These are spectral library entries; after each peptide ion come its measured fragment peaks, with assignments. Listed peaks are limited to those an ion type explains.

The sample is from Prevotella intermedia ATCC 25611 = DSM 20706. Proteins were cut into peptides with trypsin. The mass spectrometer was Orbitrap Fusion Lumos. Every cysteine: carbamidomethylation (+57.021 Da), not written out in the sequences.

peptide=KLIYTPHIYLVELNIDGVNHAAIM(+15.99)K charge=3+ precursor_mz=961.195
110.07	19 "imm(H)"
129.10	100 "y1-H2O"
235.12	57 "int. PH"
277.15	23 "int. IY"
294.15	36 "y2"
348.20	20 "int. PHI"
355.27	20 "b3"
427.25	63 "b7^2"
478.27	19 "y4"
483.79	56 "b8^2"
549.31	19 "y5"
565.32	81 "b9^2"
619.38	27 "b5"
621.87	61 "b10^2"
624.35	22 "int. PHIYL"
671.40	27 "b11^2"
735.92	50 "b12^2"
736.42	54 "b12^2 iso1"
800.41	20 "y7"
853.49	39 "b7"
892.50	29 "y9-CH4SO"
956.50	34 "y9"
966.57	31 "b8"
1007.53	47 "y10-CH4SO"
1071.52	49 "y10"
1129.64	21 "b9"
1229.66	19 "b22-NH3^2"
1234.65	21 "y12-CH4SO"
1242.72	23 "b10"
1298.65	24 "y12"
1341.79	23 "b11"
1470.83	20 "b12"
Conf.: 99%

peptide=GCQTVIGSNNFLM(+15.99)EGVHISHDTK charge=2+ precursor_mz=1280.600
212.10	44 "int. QT-H2O"
218.06	27 "b2"
230.11	31 "int. QT"
248.16	25 "y2"
289.10	34 "int. CQ"
340.13	23 "int. SHD"
346.12	31 "b3"
429.16	100 "b4-H2O"
447.17	61 "b4"
500.25	20 "y4"
518.24	24 "a5"
528.22	56 "b5-H2O"
546.24	35 "b5"
587.28	65 "y5"
700.37	26 "y6"
837.42	84 "y7"
993.51	61 "y9"
1122.56	27 "y10"
1205.59	35 "y11-CH4SO"
1248.61	21 "p-CH4SO^2"
1269.60	16 "y11"
1271.60	18 "p-H2O^2"
1318.67	27 "y12-CH4SO"
1837.88	55 "y17-CH4SO"
1901.88	18 "y17"
1902.88	28 "y17 iso1"
1950.96	21 "y18-CH4SO"
1951.97	46 "y18-CH4SO iso1"
Conf.: 99%

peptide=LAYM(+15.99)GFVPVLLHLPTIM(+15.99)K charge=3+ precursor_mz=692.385
110.07	37 "imm(H)"
120.08	34 "imm(F)"
129.10	63 "y1-H2O"
136.08	100 "imm(Y)"
147.11	18 "y1"
157.13	26 "a2"
185.13	33 "b2"
197.13	26 "int. VP"
205.06	19 "int. M(+15.99)G"
205.10	27 "int. GF"
294.15	24 "y2"
310.21	18 "int. PVL"
311.11	29 "int. YM(+15.99)"
348.19	25 "b3"
352.13	29 "int. M(+15.99)GF"
541.34	38 "y5-CH4SO"
605.33	67 "y5"
607.39	29 "y11-CH4SO^2"
639.39	67 "y11^2"
673.44	17 "int. PVLLHL"
718.42	29 "y6"
790.96	24 "y14^2"
791.47	31 "y14^2 iso1"
855.48	32 "y7"
1213.77	21 "y11-CH4SO"
1214.77	23 "y11-CH4SO iso1"
1277.76	60 "y11"
Conf.: 99%

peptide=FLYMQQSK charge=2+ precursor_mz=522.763
84.08	4 "imm(K-NH3)"
86.10	29 "imm(L/I)"
101.07	7 "imm(Q)"
120.08	100 "imm(F)"
129.10	14 "y1-H2O"
136.08	22 "imm(Y)"
147.11	5 "y1"
233.16	88 "a2"
234.14	6 "y2"
257.12	7 "int. QQ"
260.11	4 "int. MQ"
261.16	23 "b2"
344.19	6 "y3-H2O"
345.18	9 "y3-NH3"
362.20	10 "y3"
388.17	4 "int. MQQ"
423.17	6 "int. YMQ"
472.25	10 "y4-H2O"
473.24	13 "y4-NH3"
490.26	13 "y4"
551.23	4 "int. YMQQ"
621.30	33 "y5"
767.34	5 "y6-NH3"
784.36	83 "y6"
897.45	12 "y7"
Conf.: 99%